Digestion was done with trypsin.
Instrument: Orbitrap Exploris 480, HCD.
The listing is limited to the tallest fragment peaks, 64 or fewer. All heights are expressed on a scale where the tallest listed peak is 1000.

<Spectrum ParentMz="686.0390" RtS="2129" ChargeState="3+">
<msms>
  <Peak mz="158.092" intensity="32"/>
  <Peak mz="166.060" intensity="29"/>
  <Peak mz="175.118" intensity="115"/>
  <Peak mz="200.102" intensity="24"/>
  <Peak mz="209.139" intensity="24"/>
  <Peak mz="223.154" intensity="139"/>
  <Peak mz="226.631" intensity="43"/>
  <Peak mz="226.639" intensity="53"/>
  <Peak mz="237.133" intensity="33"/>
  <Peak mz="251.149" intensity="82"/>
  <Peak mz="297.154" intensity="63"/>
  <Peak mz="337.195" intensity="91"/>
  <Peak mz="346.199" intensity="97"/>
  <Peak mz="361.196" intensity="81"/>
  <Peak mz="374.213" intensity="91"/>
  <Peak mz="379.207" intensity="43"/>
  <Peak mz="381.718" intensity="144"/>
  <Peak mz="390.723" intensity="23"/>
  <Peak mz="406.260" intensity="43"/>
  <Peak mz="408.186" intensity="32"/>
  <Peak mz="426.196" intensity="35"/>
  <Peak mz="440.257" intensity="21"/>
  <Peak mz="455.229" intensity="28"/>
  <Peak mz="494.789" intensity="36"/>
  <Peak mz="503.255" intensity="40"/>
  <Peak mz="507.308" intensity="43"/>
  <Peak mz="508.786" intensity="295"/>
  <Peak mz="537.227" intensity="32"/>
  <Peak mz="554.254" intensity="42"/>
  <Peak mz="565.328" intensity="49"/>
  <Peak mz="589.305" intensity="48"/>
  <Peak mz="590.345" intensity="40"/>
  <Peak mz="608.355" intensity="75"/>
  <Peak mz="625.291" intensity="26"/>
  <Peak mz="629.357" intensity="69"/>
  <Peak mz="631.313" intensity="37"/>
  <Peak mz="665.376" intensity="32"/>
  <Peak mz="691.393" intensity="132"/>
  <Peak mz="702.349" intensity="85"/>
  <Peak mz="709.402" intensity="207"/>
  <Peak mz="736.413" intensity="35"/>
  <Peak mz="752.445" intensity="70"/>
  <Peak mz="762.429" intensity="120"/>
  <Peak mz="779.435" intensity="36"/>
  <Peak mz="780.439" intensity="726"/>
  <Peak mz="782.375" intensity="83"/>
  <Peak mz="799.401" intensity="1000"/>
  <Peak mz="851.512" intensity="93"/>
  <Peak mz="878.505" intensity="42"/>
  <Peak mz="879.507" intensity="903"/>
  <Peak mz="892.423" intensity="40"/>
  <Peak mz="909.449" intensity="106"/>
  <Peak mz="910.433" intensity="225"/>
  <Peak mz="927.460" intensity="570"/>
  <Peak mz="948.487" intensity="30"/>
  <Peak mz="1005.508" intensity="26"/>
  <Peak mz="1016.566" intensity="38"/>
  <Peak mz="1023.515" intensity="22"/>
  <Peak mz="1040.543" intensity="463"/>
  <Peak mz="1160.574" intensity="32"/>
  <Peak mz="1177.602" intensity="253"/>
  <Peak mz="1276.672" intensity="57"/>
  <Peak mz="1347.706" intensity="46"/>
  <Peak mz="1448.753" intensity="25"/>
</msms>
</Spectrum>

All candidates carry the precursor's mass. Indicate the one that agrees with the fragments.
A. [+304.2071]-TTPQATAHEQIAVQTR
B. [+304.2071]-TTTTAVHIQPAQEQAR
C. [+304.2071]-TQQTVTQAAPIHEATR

Candidate B. Matches (b and y ions) = 3 for A, 23 for B and 2 for C.

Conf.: almost certain
Peak annotations: 175.118 y1, 374.213 y3, 503.255 y4, 631.313 y5, 702.349 y6, 799.401 y7, 927.460 y8, 1040.543 y9, 1177.602 y10, 589.305 y10^2, 1276.672 y11, 1347.706 y12, 1448.753 y13, 406.260 b1, 507.308 b2, 608.355 b3, 709.402 b4, 780.439 b5, 879.507 b6, 1016.566 b7, 508.786 b7^2, 565.328 b8^2, 629.357 b9^2, 158.092 y1-NH3, 782.375 y7-NH3, 909.449 y8-H2O, 910.433 y8-NH3, 455.229 y8-H2O^2, 1023.515 y9-NH3, 1160.574 y10-NH3, 590.345 b3-H2O, 691.393 b4-H2O, 762.429 b5-H2O, 752.445 a5, 851.512 a6, 200.102 internal AQ, 209.139 internal VH-CO, 223.154 internal HI-CO, 237.133 internal VH, 251.149 internal HI, 297.154 internal QPA, 379.207 internal HIQ, 426.196 internal PAQE, 554.254 internal PAQEQ, 625.291 internal PAQEQA